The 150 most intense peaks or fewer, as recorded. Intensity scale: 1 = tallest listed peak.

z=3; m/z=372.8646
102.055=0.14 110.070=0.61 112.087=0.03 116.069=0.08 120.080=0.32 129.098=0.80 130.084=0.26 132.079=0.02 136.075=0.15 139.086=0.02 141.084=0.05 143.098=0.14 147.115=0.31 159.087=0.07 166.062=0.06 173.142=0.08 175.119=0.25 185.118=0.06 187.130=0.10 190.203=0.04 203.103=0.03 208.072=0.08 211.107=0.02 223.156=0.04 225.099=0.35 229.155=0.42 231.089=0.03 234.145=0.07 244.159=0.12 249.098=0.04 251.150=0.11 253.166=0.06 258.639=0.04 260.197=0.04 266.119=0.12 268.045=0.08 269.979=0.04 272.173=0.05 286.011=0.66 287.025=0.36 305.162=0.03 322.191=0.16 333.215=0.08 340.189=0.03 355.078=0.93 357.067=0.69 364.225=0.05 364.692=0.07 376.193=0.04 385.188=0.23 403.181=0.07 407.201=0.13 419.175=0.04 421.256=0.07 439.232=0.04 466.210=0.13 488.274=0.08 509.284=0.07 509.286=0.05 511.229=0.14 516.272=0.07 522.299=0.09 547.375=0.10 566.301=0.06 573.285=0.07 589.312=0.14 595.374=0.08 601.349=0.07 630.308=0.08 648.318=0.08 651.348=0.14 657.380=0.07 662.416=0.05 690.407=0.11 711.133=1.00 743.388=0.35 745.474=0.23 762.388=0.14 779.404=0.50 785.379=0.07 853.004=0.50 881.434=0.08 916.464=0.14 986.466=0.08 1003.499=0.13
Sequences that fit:
  LSHQETVFR 99%
Mods: none
Monoisotopic mass: 1115.5724 Da
Precursor error: -0.3 ppm
Explained intensity: 20%
Cleavages seen: 8 of 8
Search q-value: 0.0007
Precursor neutral mass: 1115.572 Da
Ion assignments: 102.055 is imm E | 110.070 is imm H | 112.087 is imm R-NH3 | 120.080 is imm F | 175.119 is y1 | 305.162 is y2-NH3 | 322.191 is y2 | 421.256 is y3 | 522.299 is y4 | 651.348 is y5 | 762.388 is y6-NH3 | 779.404 is y6 | 916.464 is y7 | 986.466 is y8-NH3 | 1003.499 is y8

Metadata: The digesting enzyme was trypsin.